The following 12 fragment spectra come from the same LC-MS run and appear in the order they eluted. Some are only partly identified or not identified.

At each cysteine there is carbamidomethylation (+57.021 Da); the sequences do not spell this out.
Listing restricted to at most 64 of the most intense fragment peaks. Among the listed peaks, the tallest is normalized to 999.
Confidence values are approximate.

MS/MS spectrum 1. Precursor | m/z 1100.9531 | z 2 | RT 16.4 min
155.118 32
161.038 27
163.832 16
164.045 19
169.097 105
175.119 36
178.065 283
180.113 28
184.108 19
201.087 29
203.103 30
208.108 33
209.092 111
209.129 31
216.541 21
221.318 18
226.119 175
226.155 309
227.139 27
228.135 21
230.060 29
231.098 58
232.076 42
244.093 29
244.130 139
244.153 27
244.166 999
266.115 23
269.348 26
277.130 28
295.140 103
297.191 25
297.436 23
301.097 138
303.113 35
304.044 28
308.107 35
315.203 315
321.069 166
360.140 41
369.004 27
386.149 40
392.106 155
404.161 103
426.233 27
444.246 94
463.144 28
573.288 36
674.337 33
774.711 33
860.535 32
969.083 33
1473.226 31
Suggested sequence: DKCCAAEDQAACFTEEAPK - high
Matched peaks: 244.166 is y2, 315.203 is y3, 444.246 is y4, 573.288 is y5, 674.337 is y6, 244.130 is b2, 404.161 is b3, 226.155 is y2-H2O, 227.139 is y2-NH3, 297.191 is y3-H2O, 426.233 is y4-H2O, 226.119 is b2-H2O, 386.149 is b3-H2O, 169.097 is internal AP, 201.087 is internal AE, 203.103 is internal TE-CO, 231.098 is internal TE, 232.076 is internal CA, 244.093 is internal DQ, 303.113 is internal CAA, 308.107 is internal CF, 321.069 is internal CC, 360.140 is internal TEE, 392.106 is internal CCA, 463.144 is internal CCAA

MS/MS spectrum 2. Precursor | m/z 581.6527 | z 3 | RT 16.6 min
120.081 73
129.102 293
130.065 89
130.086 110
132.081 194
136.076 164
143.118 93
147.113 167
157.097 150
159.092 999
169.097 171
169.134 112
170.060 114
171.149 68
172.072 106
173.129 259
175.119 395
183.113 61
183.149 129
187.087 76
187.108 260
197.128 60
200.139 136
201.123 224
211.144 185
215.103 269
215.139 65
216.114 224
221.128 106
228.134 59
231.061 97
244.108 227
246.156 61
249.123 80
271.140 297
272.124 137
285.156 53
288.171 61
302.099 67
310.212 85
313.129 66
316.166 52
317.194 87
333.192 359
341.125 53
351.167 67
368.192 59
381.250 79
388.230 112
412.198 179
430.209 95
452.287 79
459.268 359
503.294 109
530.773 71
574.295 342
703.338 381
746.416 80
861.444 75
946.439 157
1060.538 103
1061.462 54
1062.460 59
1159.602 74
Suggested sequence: VGNLTVVAQDKDNLTR - very high
Matched peaks: 175.119 is y1, 503.294 is y4, 746.416 is y6, 861.444 is y7, 1060.538 is y9, 530.773 is y9^2, 1159.602 is y10, 157.097 is b2, 271.140 is b3, 129.102 is a2
Likely also present: VDGWEDAAAAR [z=2] - 215.103 is b2, 246.156 is y2, 272.124 is b3, 317.194 is y3, 388.230 is y4, 459.268 is y5, 574.295 is y6, 703.338 is y7, 946.439 is y9, 1061.462 is y10

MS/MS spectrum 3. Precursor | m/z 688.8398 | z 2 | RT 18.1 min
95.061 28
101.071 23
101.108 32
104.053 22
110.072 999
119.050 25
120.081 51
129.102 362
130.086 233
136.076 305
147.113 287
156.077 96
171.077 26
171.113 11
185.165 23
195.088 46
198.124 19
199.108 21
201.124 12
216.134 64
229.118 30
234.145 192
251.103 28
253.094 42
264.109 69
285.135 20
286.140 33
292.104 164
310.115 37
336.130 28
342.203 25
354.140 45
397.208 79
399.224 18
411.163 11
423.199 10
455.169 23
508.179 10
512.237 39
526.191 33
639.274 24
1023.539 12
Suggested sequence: TDHGDILIDYSK - very high
Matched peaks: 147.113 is y1, 234.145 is y2, 397.208 is y3, 512.237 is y4, 1023.539 is y9, 354.140 is b3, 411.163 is b4, 526.191 is b5, 639.274 is b6, 129.102 is y1-H2O, 130.086 is y1-NH3, 216.134 is y2-H2O, 336.130 is b3-H2O, 508.179 is b5-H2O, 195.088 is internal HG, 201.124 is internal DI-CO, 229.118 is internal DI, 251.103 is internal YS, 253.094 is internal DH, 286.140 is internal GDI, 310.115 is internal DHG, 342.203 is internal DIL, 399.224 is internal GDIL, 423.199 is internal HGDI, 101.108 is immonium K, 110.072 is immonium H, 136.076 is immonium Y

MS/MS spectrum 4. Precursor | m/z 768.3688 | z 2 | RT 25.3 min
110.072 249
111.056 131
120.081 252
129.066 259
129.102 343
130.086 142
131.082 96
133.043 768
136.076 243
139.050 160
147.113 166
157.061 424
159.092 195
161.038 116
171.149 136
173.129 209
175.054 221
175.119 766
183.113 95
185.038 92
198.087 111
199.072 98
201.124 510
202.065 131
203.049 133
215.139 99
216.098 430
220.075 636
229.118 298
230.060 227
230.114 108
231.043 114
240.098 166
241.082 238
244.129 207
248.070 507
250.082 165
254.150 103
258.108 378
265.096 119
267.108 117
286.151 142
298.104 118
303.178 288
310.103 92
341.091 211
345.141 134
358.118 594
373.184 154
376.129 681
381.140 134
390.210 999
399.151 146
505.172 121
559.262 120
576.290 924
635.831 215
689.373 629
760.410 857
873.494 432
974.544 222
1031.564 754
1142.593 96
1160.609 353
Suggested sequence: CSQEGTLALWSQR - very high
Matched peaks: 175.119 is y1, 303.178 is y2, 390.210 is y3, 576.290 is y4, 689.373 is y5, 760.410 is y6, 873.494 is y7, 974.544 is y8, 1031.564 is y9, 1160.609 is y10, 248.070 is b2, 376.129 is b3, 505.172 is b4, 286.151 is y2-NH3, 373.184 is y3-NH3, 559.262 is y4-NH3, 1142.593 is y10-H2O, 635.831 is y11-H2O^2, 230.060 is b2-H2O, 358.118 is b3-H2O, 133.043 is a1, 220.075 is a2, 198.087 is internal SQ-H2O, 215.139 is internal TL, 216.098 is internal SQ, 230.114 is internal QE-CO, 240.098 is internal QE-H2O, 258.108 is internal QE, 345.141 is internal SQE, 159.092 is immonium W

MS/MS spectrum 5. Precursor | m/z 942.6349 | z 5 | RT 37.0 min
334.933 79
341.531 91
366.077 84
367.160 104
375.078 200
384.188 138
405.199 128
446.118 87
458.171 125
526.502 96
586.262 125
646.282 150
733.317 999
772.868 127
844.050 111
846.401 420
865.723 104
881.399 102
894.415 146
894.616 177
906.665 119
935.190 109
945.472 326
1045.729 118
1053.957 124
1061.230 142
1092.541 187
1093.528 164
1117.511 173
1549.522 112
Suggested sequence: IMPQASFDQLHM[Oxidation]VSETVHDVLHACCKDEQGHFVLPCAEEK - very low or IM[Oxidation]PQASFDQLHMVSETVHDVLHACCKDEQGHFVLPCAEEK - very low
Matched peaks (best match): 405.199 is y3, 733.317 is y6, 367.160 is y6^2, 846.401 is y7, 945.472 is y8, 1092.541 is y9, 1053.957 is y17^2, 881.399 is y22^3, 384.188 is internal PQAS, 458.171 is internal PCAE, 646.282 is internal PQASFD

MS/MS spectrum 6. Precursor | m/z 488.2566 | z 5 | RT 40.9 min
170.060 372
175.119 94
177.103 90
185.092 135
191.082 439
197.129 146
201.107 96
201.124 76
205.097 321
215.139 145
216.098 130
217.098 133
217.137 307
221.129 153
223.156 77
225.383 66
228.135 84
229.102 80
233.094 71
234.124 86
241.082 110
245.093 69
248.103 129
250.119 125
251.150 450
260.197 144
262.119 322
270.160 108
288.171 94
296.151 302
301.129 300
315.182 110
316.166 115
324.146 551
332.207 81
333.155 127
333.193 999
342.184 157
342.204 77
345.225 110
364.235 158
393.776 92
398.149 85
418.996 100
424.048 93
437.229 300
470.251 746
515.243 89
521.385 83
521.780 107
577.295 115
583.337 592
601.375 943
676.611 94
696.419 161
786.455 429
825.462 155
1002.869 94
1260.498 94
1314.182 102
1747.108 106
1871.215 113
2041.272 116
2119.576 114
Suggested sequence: FNYHVLLHEMISQEIIHWK - high
Matched peaks: 333.193 is y2, 470.251 is y3, 583.337 is y4, 696.419 is y5, 825.462 is y6, 262.119 is b2, 342.184 is b8^3, 577.295 is b9^2, 315.182 is y2-H2O, 316.166 is y2-NH3, 245.093 is b2-NH3, 234.124 is a2, 364.235 is internal LLH, 398.149 is internal HEM, 437.229 is internal IHW

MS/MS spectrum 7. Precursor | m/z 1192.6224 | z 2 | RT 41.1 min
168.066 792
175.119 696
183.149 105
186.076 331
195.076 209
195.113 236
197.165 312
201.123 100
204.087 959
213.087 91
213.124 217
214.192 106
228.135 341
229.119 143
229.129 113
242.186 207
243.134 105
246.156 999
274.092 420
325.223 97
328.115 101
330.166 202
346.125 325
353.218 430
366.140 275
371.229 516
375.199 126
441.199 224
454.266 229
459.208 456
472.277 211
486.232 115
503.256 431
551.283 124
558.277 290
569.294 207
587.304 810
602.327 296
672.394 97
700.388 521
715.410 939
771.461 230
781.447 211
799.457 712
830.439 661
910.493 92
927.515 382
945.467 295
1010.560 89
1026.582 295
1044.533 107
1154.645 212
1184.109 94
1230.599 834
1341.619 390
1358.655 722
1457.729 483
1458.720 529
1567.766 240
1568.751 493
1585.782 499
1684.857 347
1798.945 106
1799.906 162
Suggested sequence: KLETDLVQVQGEVDDIVQEAR - very high
Matched peaks: 175.119 is y1, 246.156 is y2, 375.199 is y3, 503.256 is y4, 602.327 is y5, 715.410 is y6, 830.439 is y7, 945.467 is y8, 1044.533 is y9, 1230.599 is y11, 1358.655 is y12, 1457.729 is y13, 1585.782 is y14, 1684.857 is y15, 242.186 is b2, 371.229 is b3, 472.277 is b4, 587.304 is b5, 700.388 is b6, 799.457 is b7, 927.515 is b8, 1026.582 is b9, 1154.645 is b10, 229.129 is y2-NH3, 486.232 is y4-NH3, 1341.619 is y12-NH3, 1567.766 is y14-H2O, 1568.751 is y14-NH3, 353.218 is b3-H2O, 454.266 is b4-H2O, 569.294 is b5-H2O, 781.447 is b7-H2O, 910.493 is b8-NH3, 214.192 is a2, 672.394 is a6, 771.461 is a7, 1184.109 is p-NH3^2, 201.123 is internal DL-CO, 228.135 is internal VQ, 229.119 is internal DL, 243.134 is internal LE, 328.115 is internal ETD-H2O, 330.166 is internal TDL, 346.125 is internal ETD, 459.208 is internal LETD, 1458.720 is y13 M+1

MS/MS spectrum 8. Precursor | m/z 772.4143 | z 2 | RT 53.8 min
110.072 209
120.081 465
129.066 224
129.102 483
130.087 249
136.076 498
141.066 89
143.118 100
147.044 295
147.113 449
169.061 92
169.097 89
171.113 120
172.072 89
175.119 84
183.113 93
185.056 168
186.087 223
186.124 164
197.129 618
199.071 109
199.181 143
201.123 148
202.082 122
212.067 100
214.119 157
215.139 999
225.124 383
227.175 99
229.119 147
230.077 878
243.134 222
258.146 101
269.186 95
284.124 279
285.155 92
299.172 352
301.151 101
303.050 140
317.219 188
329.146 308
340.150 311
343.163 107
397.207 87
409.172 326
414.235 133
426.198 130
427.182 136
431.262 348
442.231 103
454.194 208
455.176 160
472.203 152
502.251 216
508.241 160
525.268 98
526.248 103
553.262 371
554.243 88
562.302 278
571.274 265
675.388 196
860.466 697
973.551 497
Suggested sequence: EIDNVIGQLMNGLK - very high
Matched peaks: 147.113 is y1, 317.219 is y3, 431.262 is y4, 562.302 is y5, 675.388 is y6, 860.466 is y8, 973.551 is y9, 243.134 is b2, 472.203 is b4, 571.274 is b5, 129.102 is y1-H2O, 130.087 is y1-NH3, 414.235 is y4-NH3, 225.124 is b2-H2O, 340.150 is b3-H2O, 454.194 is b4-H2O, 455.176 is b4-NH3, 553.262 is b5-H2O, 554.243 is b5-NH3, 215.139 is a2, 143.118 is internal IG-CO, 171.113 is internal IG, 172.072 is internal NG, 186.087 is internal GQ, 186.124 is internal NV-CO, 201.123 is internal ID-CO, 202.082 is internal DN-CO, 214.119 is internal NV, 229.119 is internal ID, 230.077 is internal DN, 285.155 is internal NGL, 299.172 is internal IGQ, 329.146 is internal DNV, 343.163 is internal IDN, 442.231 is internal IDNV

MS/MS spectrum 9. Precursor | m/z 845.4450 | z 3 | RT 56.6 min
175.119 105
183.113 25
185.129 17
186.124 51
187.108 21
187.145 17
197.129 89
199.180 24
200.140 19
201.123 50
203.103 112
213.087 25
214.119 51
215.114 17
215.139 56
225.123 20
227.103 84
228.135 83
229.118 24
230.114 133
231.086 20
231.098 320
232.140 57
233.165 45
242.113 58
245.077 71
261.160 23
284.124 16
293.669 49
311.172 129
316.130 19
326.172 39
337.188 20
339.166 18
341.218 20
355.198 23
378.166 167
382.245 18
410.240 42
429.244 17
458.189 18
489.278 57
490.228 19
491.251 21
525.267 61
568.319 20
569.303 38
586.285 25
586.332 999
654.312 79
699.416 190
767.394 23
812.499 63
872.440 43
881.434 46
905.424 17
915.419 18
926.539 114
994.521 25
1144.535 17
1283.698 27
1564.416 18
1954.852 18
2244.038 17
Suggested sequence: TEFLSTYPVNVDEINLIPGSLGR - very high
Matched peaks: 175.119 is y1, 232.140 is y2, 489.278 is y5, 586.332 is y6, 293.669 is y6^2, 699.416 is y7, 812.499 is y8, 926.539 is y9, 1283.698 is y12, 231.098 is b2, 378.166 is b3, 491.251 is b4, 215.114 is y2-NH3, 568.319 is y6-H2O, 569.303 is y6-NH3, 213.087 is b2-H2O, 203.103 is a2, 183.113 is internal LS-H2O, 186.124 is internal VN-CO, 197.129 is internal PV, 200.140 is internal IN-CO, 201.123 is internal LS, 214.119 is internal VN, 228.135 is internal IN, 233.165 is internal FL-CO, 242.113 is internal PGS, 245.077 is internal DE, 261.160 is internal FL, 311.172 is internal PVN, 341.218 is internal INL, 355.198 is internal IPGS, 410.240 is internal PVNV, 458.189 is internal NVDE, 525.267 is internal PVNVD, 654.312 is internal PVNVDE

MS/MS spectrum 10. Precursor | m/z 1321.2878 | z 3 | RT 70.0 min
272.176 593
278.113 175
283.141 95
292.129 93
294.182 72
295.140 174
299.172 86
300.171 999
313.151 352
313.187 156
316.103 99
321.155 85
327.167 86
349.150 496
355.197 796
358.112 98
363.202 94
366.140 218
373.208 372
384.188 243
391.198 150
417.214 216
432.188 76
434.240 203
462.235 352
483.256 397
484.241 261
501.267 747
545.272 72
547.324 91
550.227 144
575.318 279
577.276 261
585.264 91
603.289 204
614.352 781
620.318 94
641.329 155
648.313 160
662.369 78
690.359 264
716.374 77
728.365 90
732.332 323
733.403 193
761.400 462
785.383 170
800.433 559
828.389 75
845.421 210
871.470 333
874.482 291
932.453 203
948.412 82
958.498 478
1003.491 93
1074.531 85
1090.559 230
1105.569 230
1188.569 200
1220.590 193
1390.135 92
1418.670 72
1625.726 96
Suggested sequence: IWLGGYALTDPSQASNFLWTDGSNM[Oxidation]DFSAWIQEPK - high
Matched peaks: 373.208 is y3, 501.267 is y4, 614.352 is y5, 800.433 is y6, 871.470 is y7, 958.498 is y8, 1105.569 is y9, 1220.590 is y10, 1625.726 is y14, 300.171 is b2, 690.359 is b6, 761.400 is b7, 874.482 is b8, 1090.559 is b10, 355.197 is y3-H2O, 483.256 is y4-H2O, 484.241 is y4-NH3, 732.332 is y12-H2O^2, 272.176 is a2, 662.369 is a6, 733.403 is a7, 278.113 is internal GGY, 292.129 is internal GYA, 295.140 is internal PSQ-H2O, 313.151 is internal PSQ, 349.150 is internal SNF, 384.188 is internal PSQA, 391.198 is internal LGGY, 462.235 is internal SNFL, 585.264 is internal PSQASN

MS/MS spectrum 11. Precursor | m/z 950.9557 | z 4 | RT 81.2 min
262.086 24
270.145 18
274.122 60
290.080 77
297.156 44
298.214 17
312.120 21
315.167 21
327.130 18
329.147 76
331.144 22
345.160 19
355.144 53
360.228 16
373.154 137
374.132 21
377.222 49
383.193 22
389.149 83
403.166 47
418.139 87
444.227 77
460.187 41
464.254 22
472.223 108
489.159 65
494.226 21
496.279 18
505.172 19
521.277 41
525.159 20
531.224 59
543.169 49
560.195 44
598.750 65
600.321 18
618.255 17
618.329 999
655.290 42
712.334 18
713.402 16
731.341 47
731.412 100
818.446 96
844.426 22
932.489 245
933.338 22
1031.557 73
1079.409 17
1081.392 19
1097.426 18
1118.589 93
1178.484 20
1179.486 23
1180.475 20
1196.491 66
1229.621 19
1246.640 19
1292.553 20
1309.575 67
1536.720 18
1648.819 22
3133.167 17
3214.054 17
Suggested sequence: GSDNDASMTAFVLIAMQEASLLCEQSVNSLPGSMVK - high
Matched peaks: 377.222 is y3, 464.254 is y4, 521.277 is y5, 618.329 is y6, 731.412 is y7, 818.446 is y8, 932.489 is y9, 1031.557 is y10, 1118.589 is y11, 1246.640 is y12, 1648.819 is y15, 374.132 is b4, 489.159 is b5, 560.195 is b6, 1097.426 is b11, 1196.491 is b12, 1309.575 is b13, 600.321 is y6-H2O, 713.402 is y7-H2O, 1229.621 is y12-NH3, 543.169 is b6-NH3, 1079.409 is b11-H2O, 1178.484 is b12-H2O, 1292.553 is b13-NH3, 262.086 is internal CE-CO, 274.122 is internal LC, 290.080 is internal CE, 297.156 is internal QSV-H2O, 298.214 is internal LIA, 315.167 is internal QSV, 329.147 is internal QEA, 331.144 is internal AMQ, 360.228 is internal FVL, 373.154 is internal PGSM, 389.149 is internal MQE, 403.166 is internal LCE, 418.139 is internal CEQ, 444.227 is internal IAMQ, 460.187 is internal AMQE, 472.223 is internal PGSMV, 505.172 is internal CEQS, 531.224 is internal LCEQ, 1179.486 is b12-H2O M+1

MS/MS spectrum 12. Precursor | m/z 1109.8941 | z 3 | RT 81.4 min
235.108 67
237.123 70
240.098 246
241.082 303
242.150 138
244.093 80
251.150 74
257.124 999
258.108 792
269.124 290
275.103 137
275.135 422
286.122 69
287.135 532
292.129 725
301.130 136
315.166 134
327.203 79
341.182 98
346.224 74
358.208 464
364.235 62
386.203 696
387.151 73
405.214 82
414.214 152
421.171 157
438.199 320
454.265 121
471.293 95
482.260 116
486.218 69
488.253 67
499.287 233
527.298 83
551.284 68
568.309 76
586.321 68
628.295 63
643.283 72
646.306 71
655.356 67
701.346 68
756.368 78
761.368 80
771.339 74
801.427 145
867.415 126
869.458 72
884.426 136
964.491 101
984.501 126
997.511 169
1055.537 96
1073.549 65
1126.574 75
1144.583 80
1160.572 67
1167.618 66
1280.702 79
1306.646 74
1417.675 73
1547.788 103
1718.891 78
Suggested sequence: ATNVLSDTTVAAMTYAGILQDQVYHILYQQ - high
Matched peaks: 275.135 is y2, 438.199 is y3, 551.284 is y4, 801.427 is y6, 964.491 is y7, 1306.646 is y10, 1547.788 is y12, 287.135 is b3, 386.203 is b4, 499.287 is b5, 586.321 is b6, 701.346 is b7, 1073.549 is b11, 1144.583 is b12, 257.124 is y2-H2O, 258.108 is y2-NH3, 421.171 is y3-NH3, 1417.675 is y11-NH3, 269.124 is b3-H2O, 482.260 is b5-NH3, 568.309 is b6-H2O, 984.501 is b10-H2O, 1055.537 is b11-H2O, 1126.574 is b12-H2O, 358.208 is a4, 471.293 is a5, 235.108 is internal YA, 242.150 is internal LQ, 244.093 is internal QD, 251.150 is internal HI, 292.129 is internal YQ, 301.130 is internal YH, 315.166 is internal TNV, 327.203 is internal NVL, 364.235 is internal HIL, 405.214 is internal LYQ, 414.214 is internal YHI, 527.298 is internal YHIL

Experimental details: Peptides were generated by digestion with trypsin. Setup: Q Exactive, HCD.